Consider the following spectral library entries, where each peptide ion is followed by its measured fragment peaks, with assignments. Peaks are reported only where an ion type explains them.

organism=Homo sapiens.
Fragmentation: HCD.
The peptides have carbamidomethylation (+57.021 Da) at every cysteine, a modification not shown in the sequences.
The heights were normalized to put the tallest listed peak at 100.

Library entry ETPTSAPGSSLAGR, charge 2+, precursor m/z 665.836
    171.114|9 TP-CO internal
    175.120|1 y1
    181.098|4 TP-H2O internal
    199.109|10 TP internal
    203.104|1 a2
    213.088|3 b2-H2O
    224.104|1 PGS-H2O internal
    231.099|1 b2
    242.115|1 PGS internal
    268.130|9 PTS-H2O internal
    286.141|3 PTS internal
    303.178|1 y3
    310.139|1 b3-H2O
    329.184|1 SLAG internal
    357.178|6 PTSA internal
    372.706|1 y8++
    411.190|4 b4-H2O
    416.262|1 y4
    503.295|2 y5
    569.258|2 b6-H2O
    590.330|3 y6
    647.350|5 y7
    726.394|3 y8-H2O
    744.403|100 y8
    815.441|12 y9
    884.463|1 y10-H2O
    902.473|19 y10
    1003.522|7 y11
    1100.580|6 y12
Match confidence: 0.99

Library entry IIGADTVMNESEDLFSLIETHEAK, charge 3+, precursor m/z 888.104
    187.071|10 AD internal
    199.180|100 a2
    201.123|21 y2-NH3
    227.175|38 b2
    229.118|8 DL internal
    243.133|10 IE internal
    244.092|18 NE internal
    284.196|32 b3
    357.178|10 IGAD internal
    484.251|18 y4
    585.291|23 y5
    714.343|40 y6
    827.424|38 y7
    940.501|23 y8
    1027.543|44 y9
    1046.505|19 y18++
    1174.615|36 y10
    1218.564|19 y22++
    1287.690|10 y11
    1402.714|27 y12
    1531.746|9 y13
    1618.798|17 y14
    1747.822|9 y15
Match confidence: 0.99

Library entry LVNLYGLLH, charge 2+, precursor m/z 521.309
    110.072|33 immonium H
    136.076|30 immonium Y
    143.118|11 GL-CO internal
    156.077|65 y1
    171.113|7 GL internal
    185.165|100 a2
    200.140|24 NL-CO internal
    213.160|33 b2
    214.118|9 VN internal
    228.134|11 NL internal
    251.151|7 y2-H2O
    269.161|31 y2
    327.203|24 b3
    334.178|11 LYG internal
    439.267|19 y4
    448.219|8 NLYG internal
    602.328|29 y5
    715.412|4 y6
    812.425|6 y7-NH3
    829.460|24 y7
Match confidence: 0.99

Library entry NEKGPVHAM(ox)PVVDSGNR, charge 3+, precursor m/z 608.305
    110.073|12 immonium H
    175.120|12 y1
    216.100|23 a2
    226.084|17 b2-H2O
    244.094|16 b2
    381.701|16 b7++
    417.222|22 b8++
    422.221|15 y8++
    433.219|56 y4
    482.223|10 b9-NH3++
    490.738|29 b9++
    527.274|14 y15+++
    548.248|30 y5
    586.969|14 precursor-CH4SO+++
    599.794|17 y11++
    602.299|6 precursor-H2O+++
    602.631|30 precursor-NH3+++
    625.332|17 b6
    647.316|45 y6
    694.365|24 y14-CH4SO++
    697.849|10 y13++
    726.365|64 y14++
    790.413|34 y15++
    843.441|100 y8
    926.476|13 y9-CH4SO
    980.461|5 b9
    990.470|10 y9
    997.511|12 y10-CH4SO
    1061.510|10 y10
Match confidence: 0.99